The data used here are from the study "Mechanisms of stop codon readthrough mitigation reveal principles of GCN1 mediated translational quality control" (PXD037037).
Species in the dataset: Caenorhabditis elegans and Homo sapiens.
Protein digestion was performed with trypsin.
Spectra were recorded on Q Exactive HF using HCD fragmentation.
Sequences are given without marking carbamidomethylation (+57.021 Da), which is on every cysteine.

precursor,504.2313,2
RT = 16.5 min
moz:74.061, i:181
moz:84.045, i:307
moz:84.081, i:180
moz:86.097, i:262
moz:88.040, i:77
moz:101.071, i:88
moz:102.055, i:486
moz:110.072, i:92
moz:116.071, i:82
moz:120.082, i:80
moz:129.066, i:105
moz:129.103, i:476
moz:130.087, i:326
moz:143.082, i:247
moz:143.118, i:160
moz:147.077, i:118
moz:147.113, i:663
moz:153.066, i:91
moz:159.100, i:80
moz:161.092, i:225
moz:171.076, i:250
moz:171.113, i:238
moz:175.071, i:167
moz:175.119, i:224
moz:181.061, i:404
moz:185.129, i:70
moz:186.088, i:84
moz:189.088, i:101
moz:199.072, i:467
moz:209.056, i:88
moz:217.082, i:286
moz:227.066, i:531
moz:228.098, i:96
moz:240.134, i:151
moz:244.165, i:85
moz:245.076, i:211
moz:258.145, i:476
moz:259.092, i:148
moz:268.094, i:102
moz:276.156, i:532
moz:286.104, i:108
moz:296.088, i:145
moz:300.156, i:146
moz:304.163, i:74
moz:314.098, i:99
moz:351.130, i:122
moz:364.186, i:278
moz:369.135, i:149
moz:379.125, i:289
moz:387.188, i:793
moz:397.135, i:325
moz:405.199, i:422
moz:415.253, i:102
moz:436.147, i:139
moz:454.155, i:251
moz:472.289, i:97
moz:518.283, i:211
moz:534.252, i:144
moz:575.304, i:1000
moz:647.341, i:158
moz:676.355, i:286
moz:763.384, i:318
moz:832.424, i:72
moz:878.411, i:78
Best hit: EDSTGIEEK - 99%
Mods: none
Elemental formula: C40H66N10O20
Theoretical neutral mass: 1006.4455 Da
Matched intensity: 64%
Backbone bonds with an ion: 8 of 8
From protein: Nascent polypeptide-associated complex subunit alpha (icd-2, Q86S66)
Position in protein: 151-159
Protein's organism: Caenorhabditis elegans
Order taken from the database: none
Interpreted peaks: 74.061 (Imm-T), 84.045 (Imm-E-H2O), 84.081 (Imm-K-NH3), 86.097 (Imm-L/I), 88.040 (Imm-D), 102.055 (a1+), 129.103 (y1-H2O+), 130.087 (y1-NH3+), 143.118 (int. GI-CO), 147.113 (y1+), 161.092 (int. ST-CO), 171.076 (int. ST-H2O), 171.113 (int. GI), 189.088 (int. ST), 217.082 (a2+), 227.066 (b2-H2O+), 245.076 (b2+), 258.145 (y2-H2O+), 259.092 (int. EE), 276.156 (y2+), 300.156 (int. GIE), 314.098 (b3-H2O+), 387.188 (y3-H2O+), 405.199 (y3+), 518.283 (y4+), 575.304 (y5+), 676.355 (y6+), 763.384 (y7+), 878.411 (y8+)